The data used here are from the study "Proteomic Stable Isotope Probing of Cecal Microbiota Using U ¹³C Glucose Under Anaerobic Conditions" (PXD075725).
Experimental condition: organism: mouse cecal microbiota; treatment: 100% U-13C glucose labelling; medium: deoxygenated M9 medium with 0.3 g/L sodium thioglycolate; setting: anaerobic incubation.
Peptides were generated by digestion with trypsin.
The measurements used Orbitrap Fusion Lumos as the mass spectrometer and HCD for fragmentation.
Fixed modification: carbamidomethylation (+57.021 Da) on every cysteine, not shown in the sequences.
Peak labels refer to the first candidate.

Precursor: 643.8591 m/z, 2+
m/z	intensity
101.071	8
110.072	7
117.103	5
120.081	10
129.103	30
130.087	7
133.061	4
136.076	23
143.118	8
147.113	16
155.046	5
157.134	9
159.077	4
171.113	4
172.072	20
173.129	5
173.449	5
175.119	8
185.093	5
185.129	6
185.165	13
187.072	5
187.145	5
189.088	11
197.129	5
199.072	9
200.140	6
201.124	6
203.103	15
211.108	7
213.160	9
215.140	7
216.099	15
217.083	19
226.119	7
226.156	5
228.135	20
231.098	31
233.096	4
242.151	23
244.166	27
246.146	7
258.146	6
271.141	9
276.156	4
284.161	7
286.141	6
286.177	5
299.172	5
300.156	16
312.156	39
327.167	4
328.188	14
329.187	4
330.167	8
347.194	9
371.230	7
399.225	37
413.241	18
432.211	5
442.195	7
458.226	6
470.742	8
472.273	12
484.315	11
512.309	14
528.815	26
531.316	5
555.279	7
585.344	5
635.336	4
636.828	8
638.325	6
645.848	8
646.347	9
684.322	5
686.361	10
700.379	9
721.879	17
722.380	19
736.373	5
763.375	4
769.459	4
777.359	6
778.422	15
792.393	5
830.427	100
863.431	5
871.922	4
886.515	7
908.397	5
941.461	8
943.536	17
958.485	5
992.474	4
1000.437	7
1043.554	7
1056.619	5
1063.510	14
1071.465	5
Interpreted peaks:
y(1) 147.11
y(2) 244.17
y(8) 886.52
y(9) 943.54
y(9) 2+ 472.27
y(10) 1056.62
y(10) 2+ 528.82
b(2) 231.10
b(10) 1043.55
y(1)-H2O 129.10
y(1)-NH3 130.09
y(2)-H2O 226.16
b(7)-H2O 722.38
a(2) 203.10
imm(F) 120.08
Sequence: TEIGPNKVGFPK
Confidence in the match: good
Also possible: none
Mods: none; Elemental formula: C59H95N15O17; Calculated mass: 1285.7030 Da; Backbone bonds with an ion: 5 of 11